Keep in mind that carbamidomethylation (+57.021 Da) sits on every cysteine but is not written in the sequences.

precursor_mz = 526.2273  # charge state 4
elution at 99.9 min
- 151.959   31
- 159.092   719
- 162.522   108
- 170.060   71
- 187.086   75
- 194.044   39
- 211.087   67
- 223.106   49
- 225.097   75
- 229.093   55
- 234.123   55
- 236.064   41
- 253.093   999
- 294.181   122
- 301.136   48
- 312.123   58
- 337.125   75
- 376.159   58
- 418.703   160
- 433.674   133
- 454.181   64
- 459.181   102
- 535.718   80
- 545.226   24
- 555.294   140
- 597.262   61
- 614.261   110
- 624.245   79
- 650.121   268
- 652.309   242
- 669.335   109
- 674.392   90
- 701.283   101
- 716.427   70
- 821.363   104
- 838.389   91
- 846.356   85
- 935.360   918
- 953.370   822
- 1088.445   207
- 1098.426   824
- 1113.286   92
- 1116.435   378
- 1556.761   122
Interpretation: DHPESYHSYMWNNFFK 0.98
Mass error: +0.6 ppm; Bonds covered: 8 of 15; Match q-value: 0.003
Ion assignments: 159.092 is imm. W, 225.097 is a2, 229.093 is NN internal, 253.093 is b2, 294.181 is y2, 376.159 is NNF internal, 433.674 is b7++, 555.294 is y4, 614.261 is PESYH internal, 624.245 is b10++, 652.309 is y5-NH3, 669.335 is y5, 838.389 is y6-NH3, 935.360 is b8-H2O, 953.370 is b8, 1088.445 is a9, 1098.426 is b9-H2O, 1116.435 is b9

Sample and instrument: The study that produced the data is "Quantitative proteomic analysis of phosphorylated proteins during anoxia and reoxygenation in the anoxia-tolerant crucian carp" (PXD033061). Origin (species): Carassius carassius. The sample: material: brain; extract: phosphopeptides (TiO2 enrichment). Enzyme: trypsin. Which instrument? Q Exactive.